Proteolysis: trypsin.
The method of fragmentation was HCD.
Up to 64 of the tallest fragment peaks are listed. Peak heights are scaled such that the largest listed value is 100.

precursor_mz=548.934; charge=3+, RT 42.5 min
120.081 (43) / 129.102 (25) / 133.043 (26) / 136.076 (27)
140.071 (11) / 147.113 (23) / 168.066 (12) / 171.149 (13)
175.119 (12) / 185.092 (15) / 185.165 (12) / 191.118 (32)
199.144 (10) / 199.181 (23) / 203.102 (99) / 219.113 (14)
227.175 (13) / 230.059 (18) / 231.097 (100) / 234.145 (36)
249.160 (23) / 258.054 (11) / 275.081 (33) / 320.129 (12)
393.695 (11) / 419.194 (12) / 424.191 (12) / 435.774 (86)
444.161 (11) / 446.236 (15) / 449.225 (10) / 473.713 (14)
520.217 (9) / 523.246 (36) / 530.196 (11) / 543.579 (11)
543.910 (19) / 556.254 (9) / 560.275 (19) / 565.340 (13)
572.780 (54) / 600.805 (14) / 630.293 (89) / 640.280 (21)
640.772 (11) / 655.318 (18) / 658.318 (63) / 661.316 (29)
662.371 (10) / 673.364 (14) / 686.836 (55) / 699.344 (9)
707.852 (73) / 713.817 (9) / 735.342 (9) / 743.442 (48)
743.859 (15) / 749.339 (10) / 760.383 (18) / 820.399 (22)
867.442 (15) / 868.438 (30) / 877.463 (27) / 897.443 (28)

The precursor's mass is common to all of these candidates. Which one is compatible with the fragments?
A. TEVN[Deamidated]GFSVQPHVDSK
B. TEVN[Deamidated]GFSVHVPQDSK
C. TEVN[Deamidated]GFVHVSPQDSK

Pick C, TEVN[Deamidated]GFVHVSPQDSK. Ion matches (b and y): 6 for A, 7 for B and 10 for C.

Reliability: firm
Identified fragments:
ion	m/z
y1+ +K	147.113
y2+ +S	234.145
y6+	661.316
y7+ +V	760.383
y8+ +H	897.443
y8++	449.225
y11++ +GFV	600.805
y12++ +N[Deamidated]	658.318
y13++ +V	707.852
b2+ +TE	231.097
y1-H2O+	129.102
y13-NH3++	699.344
a2+	203.102
internal VN[Deamidated]GF	419.194
imm F	120.081